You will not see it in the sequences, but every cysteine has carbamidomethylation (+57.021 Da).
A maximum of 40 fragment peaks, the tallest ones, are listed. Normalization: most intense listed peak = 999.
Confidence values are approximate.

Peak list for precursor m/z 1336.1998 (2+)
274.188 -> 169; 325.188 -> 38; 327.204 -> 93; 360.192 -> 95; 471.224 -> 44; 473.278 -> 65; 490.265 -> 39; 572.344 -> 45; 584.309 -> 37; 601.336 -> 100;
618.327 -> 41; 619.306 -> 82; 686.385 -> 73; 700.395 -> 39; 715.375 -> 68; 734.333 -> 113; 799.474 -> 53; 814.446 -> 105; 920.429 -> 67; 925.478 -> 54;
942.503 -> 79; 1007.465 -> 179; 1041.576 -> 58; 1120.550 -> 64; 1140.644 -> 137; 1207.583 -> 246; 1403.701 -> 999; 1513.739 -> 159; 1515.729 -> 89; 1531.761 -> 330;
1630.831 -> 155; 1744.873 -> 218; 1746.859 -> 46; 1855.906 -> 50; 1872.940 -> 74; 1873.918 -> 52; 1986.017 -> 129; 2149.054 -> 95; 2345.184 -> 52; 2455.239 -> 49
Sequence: VVQPVYLQNVQPVSLSSVDETDVR
Conf.: 0.99
Elemental formula: C117H191N31O40
Monoisotopic mass: 2670.3865 Da
Precursor error: -0.5 ppm
Protein: POF1B actin binding protein (pof1b, A0A2R8PYS8)
Organism: Danio rerio
Stretches of unproven order: V1-Q3, P4-Y6, P12-V13, S17-V18, T21-D22, V23-R24
Ions assigned: 274.188 [y(2)] | 325.188 [internal VQP] | 327.204 [b(3)] | 360.192 [internal PVY] | 473.278 [internal PVYL] | 490.265 [y(4)] | 601.336 [internal PVYLQ] | 619.306 [y(5)] | 686.385 [b(6)] | 715.375 [internal PVYLQN] | 734.333 [y(6)] | 799.474 [b(7)] | 920.429 [y(8)] | 1007.465 [y(9)] | 1041.576 [b(9)] | 1120.550 [y(10)] | 1140.644 [b(10)] | 1207.583 [y(11)] | 1403.701 [y(13)] | 1513.739 [y(14)-H2O] | 1531.761 [y(14)] | 1630.831 [y(15)] | 1744.873 [y(16)] | 1855.906 [y(17)-NH3] | 1872.940 [y(17)] | 1986.017 [y(18)] | 2345.184 [y(21)] | 2455.239 [y(22)-H2O]

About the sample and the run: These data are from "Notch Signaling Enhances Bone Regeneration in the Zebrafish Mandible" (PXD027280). The sample was taken from Danio rerio. Sample conditions: material: regenerating mandible tissue. Digestion of the proteins employed trypsin. Acquisition was done on Q Exactive HF. The software merged each recognised isotope cluster into one peak at charge 1.